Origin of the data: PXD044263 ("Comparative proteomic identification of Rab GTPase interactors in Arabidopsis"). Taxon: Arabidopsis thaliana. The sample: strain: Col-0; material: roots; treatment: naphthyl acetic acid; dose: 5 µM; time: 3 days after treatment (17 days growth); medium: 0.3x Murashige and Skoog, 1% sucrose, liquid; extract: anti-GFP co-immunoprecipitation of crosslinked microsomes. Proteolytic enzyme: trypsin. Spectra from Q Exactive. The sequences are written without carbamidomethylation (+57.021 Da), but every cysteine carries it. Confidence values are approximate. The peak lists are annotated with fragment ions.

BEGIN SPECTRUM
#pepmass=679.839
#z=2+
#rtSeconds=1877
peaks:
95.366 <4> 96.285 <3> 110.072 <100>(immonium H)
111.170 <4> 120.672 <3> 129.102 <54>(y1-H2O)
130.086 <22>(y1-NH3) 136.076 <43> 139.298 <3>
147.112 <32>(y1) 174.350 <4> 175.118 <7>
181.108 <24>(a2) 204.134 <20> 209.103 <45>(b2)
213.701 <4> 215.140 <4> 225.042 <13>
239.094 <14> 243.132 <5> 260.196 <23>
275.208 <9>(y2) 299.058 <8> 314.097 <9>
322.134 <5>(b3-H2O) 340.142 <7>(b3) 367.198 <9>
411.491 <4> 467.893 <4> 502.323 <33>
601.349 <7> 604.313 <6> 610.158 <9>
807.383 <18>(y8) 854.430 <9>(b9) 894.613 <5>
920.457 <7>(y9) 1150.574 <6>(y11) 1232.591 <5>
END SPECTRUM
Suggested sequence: HAMVLGTSGDDKK (0.99)
Molecular formula: C56H95N17O20S | Monoisotopic mass: 1357.6660 Da | Share of listed intensity explained: 57% | Cleavages seen: 7 of 12